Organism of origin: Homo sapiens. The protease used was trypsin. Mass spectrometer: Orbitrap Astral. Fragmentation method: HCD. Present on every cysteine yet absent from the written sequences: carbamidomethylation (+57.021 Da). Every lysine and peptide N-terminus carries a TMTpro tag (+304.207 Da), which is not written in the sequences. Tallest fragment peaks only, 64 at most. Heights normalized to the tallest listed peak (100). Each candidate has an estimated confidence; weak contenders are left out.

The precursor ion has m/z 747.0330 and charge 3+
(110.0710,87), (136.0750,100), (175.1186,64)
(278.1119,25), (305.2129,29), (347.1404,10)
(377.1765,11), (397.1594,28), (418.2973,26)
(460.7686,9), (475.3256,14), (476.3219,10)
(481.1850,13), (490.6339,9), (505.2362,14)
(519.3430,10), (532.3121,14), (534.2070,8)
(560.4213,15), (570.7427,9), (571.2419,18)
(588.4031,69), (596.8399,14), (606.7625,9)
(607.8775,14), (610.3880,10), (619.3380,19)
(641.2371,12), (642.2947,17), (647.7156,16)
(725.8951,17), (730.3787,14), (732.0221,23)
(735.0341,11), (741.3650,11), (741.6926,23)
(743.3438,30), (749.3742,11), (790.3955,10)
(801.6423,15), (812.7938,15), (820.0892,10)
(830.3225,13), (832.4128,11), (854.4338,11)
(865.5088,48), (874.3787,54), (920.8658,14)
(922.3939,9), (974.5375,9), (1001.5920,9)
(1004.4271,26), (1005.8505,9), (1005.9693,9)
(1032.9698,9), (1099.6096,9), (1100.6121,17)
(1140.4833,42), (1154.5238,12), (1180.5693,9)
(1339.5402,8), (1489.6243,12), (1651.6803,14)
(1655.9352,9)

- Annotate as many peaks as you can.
  136.08 -> Imm-Y | 110.07 -> Imm-H | 588.40 -> b3 | 175.12 -> y1 | 874.38 -> y8 | 865.51 -> b5 | 1140.48 -> y10 | 743.34 -> y7 | 305.21 -> intact tag | 418.30 -> b1 | 278.11 -> int. YN | 741.69 -> prec-NH3 3+ isotope | 642.29 -> y6 | 505.24 -> y5 | 1651.68 -> y14 | 377.18 -> y3 | 741.37 -> prec-NH3 3+ | 790.40 -> b11-H2O 2+ | 570.74 -> y10 2+ | 1099.61 -> b7

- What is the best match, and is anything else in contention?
  IGLYNYAHEMTHGASDR
P(correct): 99%
Runners-up: none close

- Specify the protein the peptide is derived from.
  Nck-associated protein 1 (NCKAP1, Q9Y2A7), residues 157 to 173.

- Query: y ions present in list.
  y1, y3, y5, y6, y7, y8, y10 and y14.